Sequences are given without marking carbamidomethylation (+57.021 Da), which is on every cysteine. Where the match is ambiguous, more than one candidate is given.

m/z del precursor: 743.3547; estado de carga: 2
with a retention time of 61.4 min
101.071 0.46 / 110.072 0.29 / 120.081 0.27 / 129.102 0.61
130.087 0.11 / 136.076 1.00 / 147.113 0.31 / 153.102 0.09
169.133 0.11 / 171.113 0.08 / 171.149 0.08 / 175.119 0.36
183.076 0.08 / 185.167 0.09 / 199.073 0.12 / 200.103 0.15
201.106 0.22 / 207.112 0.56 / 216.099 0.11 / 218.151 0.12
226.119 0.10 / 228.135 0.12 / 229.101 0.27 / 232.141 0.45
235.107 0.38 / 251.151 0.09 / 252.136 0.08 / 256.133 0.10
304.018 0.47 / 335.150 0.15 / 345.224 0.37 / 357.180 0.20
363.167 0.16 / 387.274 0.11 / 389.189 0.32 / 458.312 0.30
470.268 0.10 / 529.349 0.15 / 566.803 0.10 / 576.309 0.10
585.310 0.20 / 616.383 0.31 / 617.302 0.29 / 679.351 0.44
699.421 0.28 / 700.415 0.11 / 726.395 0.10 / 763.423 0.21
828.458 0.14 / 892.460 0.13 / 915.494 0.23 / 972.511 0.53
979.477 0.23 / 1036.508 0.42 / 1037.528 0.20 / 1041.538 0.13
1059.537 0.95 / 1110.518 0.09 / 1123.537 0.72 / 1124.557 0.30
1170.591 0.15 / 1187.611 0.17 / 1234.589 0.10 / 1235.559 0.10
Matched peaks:
136.076 immonium Y
1123.537 y11
207.112 a2
972.511 y10-CH4SO
101.071 immonium Q
232.141 y2
1036.508 y10
235.107 b2
345.224 y3
175.119 y1
616.383 y6
458.312 y4
617.302 y12-H2O++
699.421 y7-CH4SO
979.477 y9
915.494 y9-CH4SO
763.423 y7
1187.611 y12-CH4SO
363.167 b3
529.349 y5
828.458 y8-CH4SO
892.460 y8
1234.589 y12-NH3
ID: YAQSGSEM(+15.99)SALLGR
Certainty: very strong, 99%
Modified residues: oxidation on M8; Formula: C61H100N18O23S; Explained intensity: 50%; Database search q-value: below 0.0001; Source protein: ATP synthase subunit beta (atpD, A0AAI8QH18); Organism: Helicobacter cinaedi; Order not fixed by the main ion series: Y1-A2

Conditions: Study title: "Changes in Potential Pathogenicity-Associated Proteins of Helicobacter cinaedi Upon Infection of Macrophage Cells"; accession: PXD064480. Species: Helicobacter cinaedi CCUG 18818 = ATCC BAA-847. Recorded for this sample: strain: ATCC BAA-847. Protease used: trypsin. Instrument used: Q Exactive HF.